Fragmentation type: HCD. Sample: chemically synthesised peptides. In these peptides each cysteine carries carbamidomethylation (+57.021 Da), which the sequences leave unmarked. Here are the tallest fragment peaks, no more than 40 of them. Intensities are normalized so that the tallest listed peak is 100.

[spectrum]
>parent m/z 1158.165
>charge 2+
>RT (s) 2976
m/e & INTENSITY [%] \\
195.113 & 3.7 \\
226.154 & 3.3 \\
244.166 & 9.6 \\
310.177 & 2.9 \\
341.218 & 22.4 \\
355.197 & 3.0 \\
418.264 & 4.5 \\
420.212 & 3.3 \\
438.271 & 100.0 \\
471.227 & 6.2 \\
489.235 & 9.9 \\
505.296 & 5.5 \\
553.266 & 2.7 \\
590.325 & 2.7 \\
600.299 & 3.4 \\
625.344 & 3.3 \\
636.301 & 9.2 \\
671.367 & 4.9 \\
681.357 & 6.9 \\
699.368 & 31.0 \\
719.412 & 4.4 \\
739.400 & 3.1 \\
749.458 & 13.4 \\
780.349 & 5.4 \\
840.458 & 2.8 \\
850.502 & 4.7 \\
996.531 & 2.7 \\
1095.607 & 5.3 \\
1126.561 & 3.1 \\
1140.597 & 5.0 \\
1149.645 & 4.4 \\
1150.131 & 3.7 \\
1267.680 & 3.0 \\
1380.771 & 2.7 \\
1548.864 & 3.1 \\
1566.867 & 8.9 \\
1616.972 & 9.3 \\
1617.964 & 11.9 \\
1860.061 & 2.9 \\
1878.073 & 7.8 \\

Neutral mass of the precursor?
2314.315 Da, calculated as (m/z − 1.00728) × 2.

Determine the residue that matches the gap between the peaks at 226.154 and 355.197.
Between the peaks lies a gap of 129.043, matching glutamate (E), for which the residue mass is 129.043.

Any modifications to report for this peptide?
The answer is no.

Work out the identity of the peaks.
y2 +PK 244.166
y3 +P 341.218
y4 +P 438.271
y7 +PTI 749.458
y16 1616.972
b2 +KP 226.154
b3 +E 355.197
b6 +ASS 600.299
b7 +V 699.368
b10 +PSL 996.531
b11 +V 1095.607
b13 +TA 1267.680
b14 +L 1380.771
b16 +SV 1566.867
b19 +PTI 1878.073
b7-H2O 681.357
b12-NH3²⁺ 590.325
b13-H2O²⁺ 625.344
b16-H2O 1548.864
b19-H2O 1860.061
prec-NH3²⁺ 1149.645
PP internal 195.113
y16 13C 1617.964

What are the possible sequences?
1) KPEASSVPSLVTALSVPTIPPPK (high)